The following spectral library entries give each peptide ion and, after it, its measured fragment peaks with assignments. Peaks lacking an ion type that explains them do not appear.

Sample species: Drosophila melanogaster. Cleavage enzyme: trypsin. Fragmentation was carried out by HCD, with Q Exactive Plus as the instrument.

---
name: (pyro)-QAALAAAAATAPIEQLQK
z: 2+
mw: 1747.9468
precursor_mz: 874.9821
mz: [129.10, 147.11, 211.14, 339.20, 367.20, 438.23, 509.27, 516.31, 580.31, 645.36, 651.35, 722.38, 805.42, 855.49, 926.53, 1027.58, 1098.61, 1169.65, 1240.69, 1311.73]
intensity: [13, 10, 7, 26, 63, 100, 90, 11, 70, 7, 41, 10, 7, 73, 30, 40, 38, 33, 23, 16]
label: ["y1-H2O", "y1", "internal PI", "a4", "b4", "b5", "b6", "y4", "b7", "y5", "b8", "b9", "b10-H2O", "y7", "y8", "y9", "y10", "y11", "y12", "y13"]
Confidence: 99%

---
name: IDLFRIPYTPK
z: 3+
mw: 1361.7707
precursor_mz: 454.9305
mz: [120.08, 129.10, 130.09, 136.08, 147.11, 201.12, 226.16, 229.12, 244.17, 345.21, 437.76, 502.29, 511.30, 532.29, 558.83, 567.84, 605.33, 616.34, 617.38, 625.35, 645.37]
intensity: [18, 21, 4, 9, 17, 28, 25, 21, 93, 9, 6, 6, 14, 8, 18, 48, 9, 19, 5, 100, 9]
label: ["imm F", "y1-H2O", "y1-NH3", "imm Y", "y1", "a2", "y2-H2O", "b2", "y2", "y3", "y7++", "y8-H2O++", "y8++", "internal DLFR", "y9-H2O++", "y9++", "y5", "y10-H2O++", "a5", "y10++", "b5"]
Confidence: 99%

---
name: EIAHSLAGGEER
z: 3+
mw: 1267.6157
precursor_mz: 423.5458
mz: [102.06, 110.07, 175.12, 215.14, 245.62, 304.16, 490.23, 520.25, 547.25, 618.28, 633.34, 704.37, 818.40]
intensity: [15, 13, 31, 16, 12, 36, 23, 37, 100, 31, 41, 10, 10]
label: ["a1", "imm H", "y1", "a2", "y4++", "y2", "y4", "b5-H2O", "y5", "y6", "b6-H2O", "b7-H2O", "y8"]
Confidence: 99%

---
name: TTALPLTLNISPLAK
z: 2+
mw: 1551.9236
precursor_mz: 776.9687
mz: [129.10, 130.09, 175.11, 183.15, 185.09, 203.10, 211.14, 218.15, 256.13, 274.14, 294.18, 312.19, 341.22, 359.23, 369.21, 387.22, 428.29, 484.28, 515.32, 539.32, 574.86, 583.86, 628.41, 640.40, 652.40, 742.45, 855.53, 956.58, 1020.61, 1069.66, 1148.70, 1166.71, 1279.80, 1350.83]
intensity: [2, 3, 4, 8, 20, 7, 8, 3, 66, 52, 2, 4, 2, 13, 5, 10, 13, 2, 10, 3, 6, 33, 4, 4, 3, 12, 9, 15, 2, 5, 3, 100, 4, 5]
label: ["y1-H2O", "y1-NH3", "a2", "internal LP-CO", "b2-H2O", "b2", "internal LP", "y2", "b3-H2O", "b3", "internal PLT-H2O", "internal PLT", "internal LNI", "a4", "b4-H2O", "b4", "y4", "b5", "y5", "internal PLTLN", "y11-H2O++", "y11++", "y6", "y12++", "internal PLTLNI", "y7", "y8", "y9", "b10-H2O", "y10", "y11-H2O", "y11", "y12", "y13"]
Confidence: 99%

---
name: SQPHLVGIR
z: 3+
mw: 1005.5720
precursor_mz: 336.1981
mz: [70.07, 72.08, 86.10, 110.07, 175.12, 216.10, 345.22, 347.72, 396.25, 444.29, 451.76, 557.38]
intensity: [100, 20, 58, 16, 16, 11, 10, 29, 24, 14, 8, 19]
label: ["imm P", "imm V", "imm L/I", "imm H", "y1", "b2", "y3", "y6++", "y7++", "y4", "y8-NH3++", "y5"]
Confidence: 99%

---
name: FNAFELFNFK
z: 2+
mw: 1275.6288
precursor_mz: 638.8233
mz: [120.08, 129.10, 130.09, 147.11, 158.09, 186.09, 191.12, 219.11, 234.12, 245.09, 262.12, 277.12, 294.18, 316.13, 333.16, 348.15, 390.20, 391.20, 408.22, 555.29, 668.38, 779.41, 797.42, 944.49, 1015.52, 1129.57]
intensity: [100, 12, 6, 10, 5, 3, 4, 4, 10, 16, 63, 4, 9, 6, 24, 3, 4, 6, 16, 17, 17, 4, 28, 25, 28, 6]
label: ["imm F", "y1-H2O", "y1-NH3", "y1", "internal NA-CO", "internal NA", "internal AF-CO", "internal AF", "a2", "b2-NH3", "b2", "internal FE", "y2", "b3-NH3", "b3", "internal AFE", "internal FEL", "y3-NH3", "y3", "y4", "y5", "y6-H2O", "y6", "y7", "y8", "y9"]
Confidence: 99%